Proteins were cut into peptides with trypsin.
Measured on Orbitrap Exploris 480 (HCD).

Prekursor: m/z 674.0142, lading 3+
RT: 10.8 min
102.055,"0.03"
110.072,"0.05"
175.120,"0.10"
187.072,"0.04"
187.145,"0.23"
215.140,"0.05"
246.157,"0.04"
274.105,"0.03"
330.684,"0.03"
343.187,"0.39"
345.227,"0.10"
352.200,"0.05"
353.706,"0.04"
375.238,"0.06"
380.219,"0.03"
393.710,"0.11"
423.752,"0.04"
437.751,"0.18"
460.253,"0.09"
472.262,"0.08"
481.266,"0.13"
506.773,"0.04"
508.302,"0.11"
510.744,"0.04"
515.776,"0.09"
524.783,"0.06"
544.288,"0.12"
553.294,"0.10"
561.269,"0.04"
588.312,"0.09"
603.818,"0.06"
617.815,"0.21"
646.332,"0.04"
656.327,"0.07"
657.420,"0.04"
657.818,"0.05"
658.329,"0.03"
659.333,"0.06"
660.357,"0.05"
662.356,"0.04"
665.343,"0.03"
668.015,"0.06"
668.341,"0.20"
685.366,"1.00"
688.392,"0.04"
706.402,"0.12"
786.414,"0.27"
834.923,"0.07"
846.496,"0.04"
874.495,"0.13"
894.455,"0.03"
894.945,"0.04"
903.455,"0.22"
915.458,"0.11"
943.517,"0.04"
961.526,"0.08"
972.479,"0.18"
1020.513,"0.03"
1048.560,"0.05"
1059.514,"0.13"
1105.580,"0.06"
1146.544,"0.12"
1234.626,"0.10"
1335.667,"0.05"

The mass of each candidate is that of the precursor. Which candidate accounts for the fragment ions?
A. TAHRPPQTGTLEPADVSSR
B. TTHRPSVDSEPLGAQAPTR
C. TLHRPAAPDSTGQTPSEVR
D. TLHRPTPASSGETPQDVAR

D

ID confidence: 99%
Peak assignments:
- 102.06: E immonium
- 110.07: H immonium
- 175.12: y1
- 187.07: int(GE)
- 187.15: a2
- 215.14: b2
- 246.16: y2
- 274.11: int(SGE)
- 343.19: y6^2
- 345.23: y3
- 352.20: b3
- 353.71: b6^2
- 393.71: y7^2
- 437.75: b8^2
- 460.25: y4
- 472.26: b9-18^2
- 481.27: b9^2
- 508.30: b4
- 515.78: b10-18^2
- 524.78: b10^2
- 544.29: b11-18^2
- 553.29: b11^2
- 588.31: y5
- 617.82: b12^2
- 657.82: y13^2
- 659.33: b13-18^2
- 668.02: precursor-18^3
- 668.34: b13^2
- 685.37: y6
- 688.39: b6-18
- 706.40: b6
- 786.41: y7
- 834.92: y16^2
- 846.50: a8
- 874.50: b8
- 894.46: y17-18^2
- 894.95: y17-17^2
- 903.46: y17^2
- 915.46: y8
- 943.52: b9-18
- 961.53: b9
- 972.48: y9
- 1048.56: b10
- 1059.51: y10
- 1105.58: b11
- 1146.54: y11
- 1234.63: b12
- 1335.67: b13